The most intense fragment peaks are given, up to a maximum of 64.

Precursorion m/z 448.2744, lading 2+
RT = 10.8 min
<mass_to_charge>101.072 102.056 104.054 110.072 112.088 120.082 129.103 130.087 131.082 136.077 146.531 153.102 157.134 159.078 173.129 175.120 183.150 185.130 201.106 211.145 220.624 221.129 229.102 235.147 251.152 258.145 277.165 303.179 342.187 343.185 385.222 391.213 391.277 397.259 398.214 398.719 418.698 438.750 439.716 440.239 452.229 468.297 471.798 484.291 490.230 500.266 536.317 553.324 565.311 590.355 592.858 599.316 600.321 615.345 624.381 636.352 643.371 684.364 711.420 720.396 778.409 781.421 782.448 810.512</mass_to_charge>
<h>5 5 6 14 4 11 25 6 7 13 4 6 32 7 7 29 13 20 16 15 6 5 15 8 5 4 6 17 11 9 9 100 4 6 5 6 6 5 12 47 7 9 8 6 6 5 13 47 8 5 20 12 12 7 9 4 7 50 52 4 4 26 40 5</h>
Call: IASGVAHIK [good]
Modifications: none | Molecular formula: C40H70N12O11 | Explained intensity: 20% | Bond coverage: 5 of 8 | Taxon: Acididesulfobacillus acetoxydans | Precursor neutral mass: 894.534 Da | Residues the ladder does not order: I1-A2, G4-V5, I8-K9
Identified fragments: 397.259 [y3]; 468.297 [y4]; 624.381 [y6]; 711.420 [y7]; 185.130 [b2]; 636.352 [b7]; 129.103 [y1-H2O]; 130.087 [y1-NH3]; 157.134 [a2]; 110.072 [Imm-H]

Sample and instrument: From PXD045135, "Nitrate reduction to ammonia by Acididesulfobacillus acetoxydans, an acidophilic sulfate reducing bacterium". Species sampled: Acididesulfobacillus acetoxydans. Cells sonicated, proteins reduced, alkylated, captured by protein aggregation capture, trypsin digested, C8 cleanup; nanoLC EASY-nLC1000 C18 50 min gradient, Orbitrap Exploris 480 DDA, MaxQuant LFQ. Sample details: strain: DSM 29876; material: cells; medium: anoxic basal medium with glycerol and yeast extract; time: mid-exponential phase; treatment: nitrate as electron acceptor (20 mM nitrate). Cleaved with trypsin. Instrument: Orbitrap Exploris 480; fragmentation: HCD.